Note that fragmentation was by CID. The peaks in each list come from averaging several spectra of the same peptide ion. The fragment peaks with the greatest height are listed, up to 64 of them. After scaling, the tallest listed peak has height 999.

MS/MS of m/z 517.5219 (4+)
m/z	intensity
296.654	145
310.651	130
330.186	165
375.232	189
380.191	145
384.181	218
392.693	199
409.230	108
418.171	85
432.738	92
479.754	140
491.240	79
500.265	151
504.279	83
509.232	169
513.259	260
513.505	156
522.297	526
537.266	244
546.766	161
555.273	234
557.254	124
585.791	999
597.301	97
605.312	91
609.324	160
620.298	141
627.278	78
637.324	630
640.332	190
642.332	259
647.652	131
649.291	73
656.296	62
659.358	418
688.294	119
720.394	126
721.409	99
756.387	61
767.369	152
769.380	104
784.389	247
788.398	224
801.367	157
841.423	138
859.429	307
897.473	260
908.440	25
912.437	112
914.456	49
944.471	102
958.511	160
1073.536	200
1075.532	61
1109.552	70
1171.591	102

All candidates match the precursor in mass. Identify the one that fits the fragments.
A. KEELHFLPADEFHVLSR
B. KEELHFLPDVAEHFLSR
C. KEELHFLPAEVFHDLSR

Answer: B
Matching the b and y ions to the spectrum gives 10 for A, 20 for B and 10 for C.

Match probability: 99%
Ion assignments: y10^2 585.791, b5 637.324, y4 522.297, y5 659.358, y7 859.429, precursor-NH3^4 513.259, b7 897.473, y11^2 642.332, b6 784.389, y9^2 537.266, b9^2 555.273, y6 788.398, b6-NH3^2 384.181, y9 1073.536, b6^2 392.693, b11^2 640.332, y3 375.232, internal EELH 509.232, y5^2 330.186, b9-NH3^2 546.766, a5 609.324, y8 958.511, precursor-NH3^4 13C 513.505, b6-NH3 767.369, b4 500.265, internal ELH 380.191, b5-NH3 620.298, y8^2 479.754, y7-H2O 841.423, b5-NH3^2 310.651, y4-H2O 504.279, internal PDVAEH 649.291, b9 1109.552, a6 756.387